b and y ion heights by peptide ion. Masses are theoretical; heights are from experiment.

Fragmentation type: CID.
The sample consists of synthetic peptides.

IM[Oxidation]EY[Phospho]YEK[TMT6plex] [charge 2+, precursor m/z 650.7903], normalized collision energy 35
376.276: 100 (y1)
633.199: 91 (b4)
594.248: 71 (y6 2+)
1040.454: 67 (y5)
668.382: 48 (y3)
505.318: 47 (y2)
911.411: 41 (y4)
520.731: 32 (y5 2+)
925.305: 17 (b6)
261.127: 15 (b2)
796.262: 11 (b5)
456.209: 10 (y4 2+)
390.169: 8 (b3)

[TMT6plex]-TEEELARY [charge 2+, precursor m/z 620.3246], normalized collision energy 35
529.788: 100 (b7 2+)
718.346: 73 (b4)
522.303: 49 (y4)
831.430: 41 (b5)
589.303: 35 (b3)
902.467: 35 (b6)
651.346: 27 (y5)
780.389: 27 (y6)
460.260: 23 (b2)
909.431: 12 (y7)
409.219: 7 (y3)
331.218: 6 (b1)
338.182: 3 (y2)
182.081: 2 (y1)

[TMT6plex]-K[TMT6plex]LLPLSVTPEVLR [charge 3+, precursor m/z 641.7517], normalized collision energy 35
407.245: 100 (y7 2+)
1110.652: 63 (y10)
350.760: 61 (b2 2+)
555.830: 45 (y10 2+)
613.367: 38 (y5)
900.515: 31 (y8)
512.370: 27 (b5 2+)
813.596: 26 (b3)
605.420: 23 (b7 2+)
768.992: 22 (b10 2+)
714.414: 19 (y6)
655.944: 16 (b8 2+)
294.218: 15 (b1 2+)
875.068: 11 (b12 2+)
612.372: 9 (y11 2+)
455.828: 8 (b4 2+)
700.512: 8 (b2)
587.428: 7 (b1)
818.526: 7 (b11 2+)
387.271: 6 (y3)
450.761: 5 (y8 2+)
307.187: 4 (y5 2+)
1013.599: 4 (y9)
507.303: 3 (y9 2+)
704.471: 3 (b9 2+)
258.661: 2 (y4 2+)
288.203: 2 (y2)
516.314: 2 (y4)
1023.733: 2 (b5)
1223.736: 2 (y11)
1209.833: 1 (b7)

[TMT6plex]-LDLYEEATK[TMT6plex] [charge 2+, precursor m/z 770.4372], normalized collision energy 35
458.281: 100 (b2)
1082.593: 91 (y7)
734.429: 60 (b4)
969.509: 55 (y6)
992.514: 49 (b6)
548.361: 43 (y3)
863.471: 43 (b5)
677.403: 39 (y4)
806.446: 38 (y5)
1197.620: 38 (y8)
571.365: 35 (b3)
1063.551: 24 (b7)
477.323: 20 (y2)
376.276: 17 (y1)
343.254: 15 (b1)
1164.599: 11 (b8)
599.314: 3 (y8 2+)
541.800: 2 (y7 2+)

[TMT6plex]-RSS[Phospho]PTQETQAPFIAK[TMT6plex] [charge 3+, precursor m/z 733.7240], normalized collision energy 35
698.327: 100 (b10 2+)
804.518: 75 (y5)
707.465: 48 (y4)
376.276: 43 (y1)
560.397: 29 (y3)
640.302: 26 (b3)
447.313: 21 (y2)
473.303: 19 (b2)
820.388: 19 (b12 2+)
662.808: 17 (b9 2+)
876.930: 17 (b13 2+)
548.255: 16 (b7 2+)
780.435: 16 (y12 2+)
681.385: 15 (y10 2+)
875.555: 15 (y6)
863.934: 13 (y13 2+)
402.763: 11 (y5 2+)
912.448: 11 (b14 2+)
1003.614: 7 (y7)
483.734: 6 (b6 2+)
598.779: 6 (b8 2+)
617.356: 5 (y9 2+)
746.853: 5 (b11 2+)
1104.661: 5 (y8)
737.354: 4 (b4)
838.402: 4 (b5)
1395.647: 4 (b10)
386.271: 3 (b1)
438.281: 3 (y6 2+)
966.461: 3 (b6)
419.705: 2 (b5 2+)
552.834: 2 (y8 2+)
907.450: 2 (y14 2+)
1095.503: 2 (b7)
1233.704: 2 (y9)
369.181: 1 (b4 2+)
502.311: 1 (y7 2+)
1196.551: 1 (b8)
1324.610: 1 (b9)
1361.763: 1 (y10)

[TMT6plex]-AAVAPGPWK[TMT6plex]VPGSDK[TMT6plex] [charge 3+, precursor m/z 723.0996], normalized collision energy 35
668.911: 100 (b9 2+)
813.474: 67 (y11 2+)
732.409: 54 (y5)
542.350: 41 (b4)
896.512: 41 (b14 2+)
376.276: 39 (y1)
471.313: 26 (b3)
831.477: 16 (y6)
848.993: 16 (y12 2+)
372.244: 15 (b2)
696.424: 13 (b6)
934.046: 13 (y14 2+)
898.527: 11 (y13 2+)
795.482: 9 (b12 2+)
736.437: 8 (y9 2+)
764.948: 8 (y10 2+)
301.207: 7 (b1)
635.356: 7 (y4)
578.335: 5 (y3)
594.871: 5 (y7 2+)
687.911: 5 (y8 2+)
491.303: 4 (y2)
639.403: 4 (b5)
838.998: 3 (b13 2+)
979.556: 3 (b8)
416.242: 2 (y6 2+)
793.477: 2 (b7)
1188.735: 2 (y7)
1435.883: 1 (b10)
1471.867: 1 (y9)

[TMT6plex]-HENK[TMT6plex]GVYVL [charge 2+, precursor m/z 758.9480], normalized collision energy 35
643.867: 100 (b7 2+)
693.401: 61 (b8 2+)
562.335: 30 (b6 2+)
1021.624: 9 (y7)
512.801: 8 (b5 2+)
496.272: 7 (b2)
367.229: 6 (b1)
484.290: 6 (b4 2+)
1150.667: 6 (y8)
610.315: 3 (b3)
907.581: 2 (y6)
1123.662: 2 (b6)
967.573: 1 (b4)

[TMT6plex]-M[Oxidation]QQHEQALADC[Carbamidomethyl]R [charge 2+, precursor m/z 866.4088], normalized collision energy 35
1397.668: 100 (b10)
335.150: 91 (y2)
833.393: 19 (y7)
1282.641: 18 (b9)
899.424: 17 (b5)
962.436: 16 (y8)
633.323: 14 (b3)
705.335: 14 (y6)
1099.495: 14 (y9)
1211.604: 12 (b8)
1355.612: 10 (y11)
641.824: 9 (b9 2+)
521.214: 8 (y4)
450.177: 7 (y3)
770.382: 6 (b4)
550.251: 3 (y9 2+)
634.298: 3 (y5)
1098.520: 3 (b7)
1227.553: 3 (y10)
505.264: 2 (b2)
699.338: 1 (b10 2+)

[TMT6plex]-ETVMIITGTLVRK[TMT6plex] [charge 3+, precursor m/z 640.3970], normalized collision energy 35
376.276: 100 (y1)
845.577: 96 (y5)
780.989: 70 (y12 2+)
615.411: 60 (y9 2+)
803.453: 58 (b5)
690.369: 57 (b4)
772.458: 53 (b12 2+)
680.931: 47 (y10 2+)
359.213: 38 (b1)
730.465: 32 (y11 2+)
916.538: 32 (b6)
558.869: 26 (y8 2+)
502.327: 25 (y7 2+)
559.329: 25 (b3)
460.260: 23 (b2)
451.803: 19 (y6 2+)
744.529: 17 (y4)
902.598: 17 (y6)
532.377: 15 (y2)
1003.646: 15 (y7)
372.768: 11 (y4 2+)
1116.730: 11 (y8)
1017.585: 9 (b7)
1175.654: 6 (b9)
1229.814: 6 (y9)
188.642: 4 (y1 2+)
423.292: 4 (y5 2+)
266.692: 2 (y2 2+)

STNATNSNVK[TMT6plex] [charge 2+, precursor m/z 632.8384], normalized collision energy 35
376.276: 100 (y1)
790.462: 51 (y5)
589.387: 43 (y3)
676.290: 42 (b7)
891.510: 42 (y6)
475.344: 38 (y2)
538.799: 35 (y8 2+)
889.401: 27 (b9)
374.167: 16 (b4)
962.547: 11 (y7)
303.130: 6 (b3)
446.258: 4 (y6 2+)
481.777: 3 (y7 2+)
1076.590: 1 (y8)

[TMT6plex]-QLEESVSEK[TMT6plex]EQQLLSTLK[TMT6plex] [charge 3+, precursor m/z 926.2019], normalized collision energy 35
1050.583: 100 (b14 2+)
903.608: 91 (y6)
677.440: 88 (y4)
873.470: 81 (b11 2+)
994.041: 81 (b13 2+)
790.524: 78 (y5)
376.276: 64 (y1)
823.516: 64 (y10 2+)
937.499: 59 (b12 2+)
1210.188: 45 (y17 2+)
809.440: 44 (b10 2+)
816.430: 41 (b5)
1031.666: 41 (y7)
590.407: 39 (y3)
1089.125: 39 (y15 2+)
1153.646: 39 (y16 2+)
489.360: 34 (y2)
729.398: 34 (b4)
600.355: 33 (b3)
888.038: 33 (y11 2+)
1201.165: 33 (b17 2+)
1094.099: 30 (b15 2+)
1024.604: 27 (y14 2+)
358.229: 25 (b1)
1131.573: 25 (b8)
1144.623: 23 (b16 2+)
744.919: 22 (b9 2+)
915.498: 22 (b6)
1159.725: 22 (y8)
981.088: 17 (y13 2+)
1288.767: 16 (y9)
471.313: 14 (b2)
1002.531: 12 (b7)
931.554: 6 (y12 2+)
1488.831: 6 (b9)
452.307: 3 (y6 2+)
516.337: 3 (y7 2+)
580.366: 3 (y8 2+)
644.887: 3 (y9 2+)
1617.874: 3 (b10)
1646.025: 3 (y10)
1745.932: 3 (b11)
1862.100: 2 (y12)
1873.991: 2 (b12)
1987.075: 2 (b13)